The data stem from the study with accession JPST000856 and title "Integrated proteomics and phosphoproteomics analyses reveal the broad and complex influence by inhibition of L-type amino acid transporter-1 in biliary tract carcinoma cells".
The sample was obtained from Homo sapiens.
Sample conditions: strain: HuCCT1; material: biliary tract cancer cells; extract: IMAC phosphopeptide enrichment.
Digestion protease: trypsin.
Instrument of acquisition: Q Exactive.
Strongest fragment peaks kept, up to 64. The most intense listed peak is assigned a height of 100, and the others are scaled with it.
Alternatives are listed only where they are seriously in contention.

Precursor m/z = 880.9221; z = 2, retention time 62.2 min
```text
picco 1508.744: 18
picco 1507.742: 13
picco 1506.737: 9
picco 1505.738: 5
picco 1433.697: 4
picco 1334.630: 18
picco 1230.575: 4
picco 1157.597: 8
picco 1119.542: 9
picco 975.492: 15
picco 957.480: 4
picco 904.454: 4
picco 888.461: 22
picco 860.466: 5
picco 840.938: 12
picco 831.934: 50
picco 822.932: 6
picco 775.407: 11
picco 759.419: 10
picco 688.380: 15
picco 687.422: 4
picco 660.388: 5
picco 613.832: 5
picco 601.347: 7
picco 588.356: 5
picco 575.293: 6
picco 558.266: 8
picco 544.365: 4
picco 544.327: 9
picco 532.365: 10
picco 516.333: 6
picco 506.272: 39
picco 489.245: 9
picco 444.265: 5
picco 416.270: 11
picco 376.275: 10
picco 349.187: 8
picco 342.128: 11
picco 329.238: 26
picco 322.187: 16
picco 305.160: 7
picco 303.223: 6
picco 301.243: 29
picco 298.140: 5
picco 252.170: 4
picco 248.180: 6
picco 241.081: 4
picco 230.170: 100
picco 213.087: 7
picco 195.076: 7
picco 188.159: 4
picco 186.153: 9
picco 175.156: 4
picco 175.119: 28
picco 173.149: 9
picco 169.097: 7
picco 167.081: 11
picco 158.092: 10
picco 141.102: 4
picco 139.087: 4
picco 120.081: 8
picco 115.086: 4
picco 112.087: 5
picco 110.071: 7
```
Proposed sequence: (tmt)-VSQGSAESLS(ph)PSFR (confidence 98%)
Mods: a TMT 6/10/11-plex tag on the N-terminus and phosphorylation on S10 | Elemental formula: C69[13C]4H119N19[15N]O28P | Theoretical neutral mass: 1759.8345 Da | Explained intensity: 65% | Protein: Inactive tyrosine-protein kinase PRAG1 (PRAG1, Q86YV5) | Protein positions: 736-749 | Taxon: Homo sapiens | Neutral mass: 1759.830 Da | Residues the ladder does not order: L9-S10, P11-S12
Assigned peaks: 230.170 tag ion; 831.934 parent-H3PO4++; 506.272 y4+; 301.243 a1+; 175.119 y1+; 329.238 b1+; 888.461 b7+; 322.187 y2+; 688.380 b5+; 975.492 b8+; 775.407 y7-H3PO4+; 416.270 b2+; 759.419 b6+; 158.092 y1-NH3+; 544.327 b3+; 1119.542 y11-H3PO4+; 489.245 y4-NH3+; 120.081 imm(F); 1157.597 b10-H3PO4+; 601.347 b4+; 305.160 y2-NH3+; 516.333 a3+; 575.293 y5-H3PO4+; 660.388 a5+; 860.466 a7+; 112.087 imm(R-NH3); 957.480 b8-H2O+; 904.454 y8-H3PO4+